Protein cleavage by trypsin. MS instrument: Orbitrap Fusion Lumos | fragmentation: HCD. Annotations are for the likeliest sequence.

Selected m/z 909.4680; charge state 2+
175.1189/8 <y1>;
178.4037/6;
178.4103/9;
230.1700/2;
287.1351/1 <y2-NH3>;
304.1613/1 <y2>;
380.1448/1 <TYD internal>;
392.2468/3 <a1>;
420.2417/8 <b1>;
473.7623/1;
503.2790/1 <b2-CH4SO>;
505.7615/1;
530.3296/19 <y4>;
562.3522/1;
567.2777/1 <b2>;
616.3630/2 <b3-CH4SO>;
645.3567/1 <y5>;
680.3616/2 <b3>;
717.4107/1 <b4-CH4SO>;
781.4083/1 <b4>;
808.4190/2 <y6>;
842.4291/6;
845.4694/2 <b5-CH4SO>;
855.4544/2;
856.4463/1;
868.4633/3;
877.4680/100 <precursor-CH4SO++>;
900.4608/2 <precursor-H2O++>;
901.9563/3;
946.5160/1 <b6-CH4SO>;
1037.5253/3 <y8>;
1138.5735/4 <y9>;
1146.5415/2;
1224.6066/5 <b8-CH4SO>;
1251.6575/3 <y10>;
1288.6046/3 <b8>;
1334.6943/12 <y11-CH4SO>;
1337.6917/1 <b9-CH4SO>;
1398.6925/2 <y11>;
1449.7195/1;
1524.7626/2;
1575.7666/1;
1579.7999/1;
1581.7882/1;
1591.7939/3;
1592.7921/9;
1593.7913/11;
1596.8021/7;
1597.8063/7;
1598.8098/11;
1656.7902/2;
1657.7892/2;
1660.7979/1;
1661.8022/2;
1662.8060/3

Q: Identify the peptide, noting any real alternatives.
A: {"[+304.2071]-DM[+15.9949]LTQTYDLIER": 0.99}

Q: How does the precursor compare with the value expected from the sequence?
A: Computed m/z 909.4674, giving +0.7 ppm error.

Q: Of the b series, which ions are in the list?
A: b1, b2, b3, b4 and b8.

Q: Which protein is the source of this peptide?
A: General transcription factor 3C polypeptide 1 (GTF3C1, Q12789), residues 367 to 378.

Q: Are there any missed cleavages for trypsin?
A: No.